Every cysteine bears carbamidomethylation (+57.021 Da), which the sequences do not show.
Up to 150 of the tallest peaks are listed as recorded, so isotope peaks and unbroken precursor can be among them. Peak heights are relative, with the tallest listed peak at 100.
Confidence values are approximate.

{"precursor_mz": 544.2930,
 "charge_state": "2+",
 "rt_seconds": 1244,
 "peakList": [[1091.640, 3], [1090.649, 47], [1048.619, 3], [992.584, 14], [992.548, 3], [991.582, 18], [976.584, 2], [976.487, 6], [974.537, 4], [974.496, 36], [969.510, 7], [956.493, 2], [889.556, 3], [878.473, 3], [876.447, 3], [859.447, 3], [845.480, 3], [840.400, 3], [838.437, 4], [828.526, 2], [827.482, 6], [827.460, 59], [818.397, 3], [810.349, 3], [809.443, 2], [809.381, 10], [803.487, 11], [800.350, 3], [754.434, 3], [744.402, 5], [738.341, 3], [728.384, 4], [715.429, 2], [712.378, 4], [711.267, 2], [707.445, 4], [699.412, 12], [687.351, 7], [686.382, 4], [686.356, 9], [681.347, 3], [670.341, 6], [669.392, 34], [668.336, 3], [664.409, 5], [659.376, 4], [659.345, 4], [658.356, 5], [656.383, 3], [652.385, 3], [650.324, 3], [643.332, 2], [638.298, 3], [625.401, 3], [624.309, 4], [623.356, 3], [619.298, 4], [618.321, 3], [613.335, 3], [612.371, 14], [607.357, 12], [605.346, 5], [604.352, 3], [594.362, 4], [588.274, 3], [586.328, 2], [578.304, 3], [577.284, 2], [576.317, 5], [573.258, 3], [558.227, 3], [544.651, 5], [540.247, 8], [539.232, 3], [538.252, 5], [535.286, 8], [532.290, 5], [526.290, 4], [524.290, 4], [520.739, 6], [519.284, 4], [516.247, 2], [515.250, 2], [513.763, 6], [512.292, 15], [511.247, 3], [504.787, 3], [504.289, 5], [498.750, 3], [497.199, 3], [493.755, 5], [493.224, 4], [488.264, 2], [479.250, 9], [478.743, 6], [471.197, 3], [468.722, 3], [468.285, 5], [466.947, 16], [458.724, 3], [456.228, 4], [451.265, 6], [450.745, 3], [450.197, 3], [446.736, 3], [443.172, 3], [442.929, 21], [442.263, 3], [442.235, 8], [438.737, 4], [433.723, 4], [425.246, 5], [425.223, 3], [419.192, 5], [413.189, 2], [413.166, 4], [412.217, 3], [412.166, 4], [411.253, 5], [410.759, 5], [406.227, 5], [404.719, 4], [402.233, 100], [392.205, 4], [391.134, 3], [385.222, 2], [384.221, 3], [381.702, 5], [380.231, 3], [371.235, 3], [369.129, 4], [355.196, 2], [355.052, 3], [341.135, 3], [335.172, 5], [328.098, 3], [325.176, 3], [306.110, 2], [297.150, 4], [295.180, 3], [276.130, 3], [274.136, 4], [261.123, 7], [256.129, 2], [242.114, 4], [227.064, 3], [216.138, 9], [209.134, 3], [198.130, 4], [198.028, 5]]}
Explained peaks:
m/z 402.233: y(4)+
m/z 612.371: y(6)+ +PI
m/z 669.392: y(7)+ +G
m/z 827.460: y(9)+ +GT
m/z 974.496: y(10)+ +M[Oxidation]
m/z 261.123: b(2)+ +IM[Oxidation]
m/z 419.192: b(4)+ +GT
m/z 686.356: b(7)+ +GPI
m/z 384.221: y(4)-H2O+
m/z 594.362: y(6)-H2O+
m/z 809.443: y(9)-H2O+
m/z 956.493: y(10)-H2O+
m/z 478.743: y(10)-H2O++
m/z 355.196: b(4)-CH4SO+
m/z 412.217: b(5)-CH4SO+
m/z 668.336: b(7)-H2O+
m/z 658.356: a(7)+
m/z 512.292: precursor-CH4SO++
m/z 535.286: precursor-H2O++
m/z 256.129: int. TGP
m/z 306.110: int. M[Oxidation]GT
Candidate sequences:
1) IM[Oxidation]GTGPIPASK (confidence 98%)
Modified residues: oxidation on M2
Monoisotopic mass: 1086.5743 Da
Error: -2.6 ppm
Bonds covered: 5 of 10
Protein: Acetyl-CoA acetyltransferase (CCNA_00544, A0A0H3C5Q0)
Residues: 286-296
Observed mass: 1086.571 Da
Order not fixed by the main ion series: G3-T4, P6-I7, P8-K11

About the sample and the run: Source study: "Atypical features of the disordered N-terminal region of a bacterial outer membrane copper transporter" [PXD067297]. The sample is from Caulobacter vibrioides NA1000. Sample conditions: strain: NA1000; medium: PYE. Digestion protease: trypsin. Mass spectrometer: timsTOF Pro.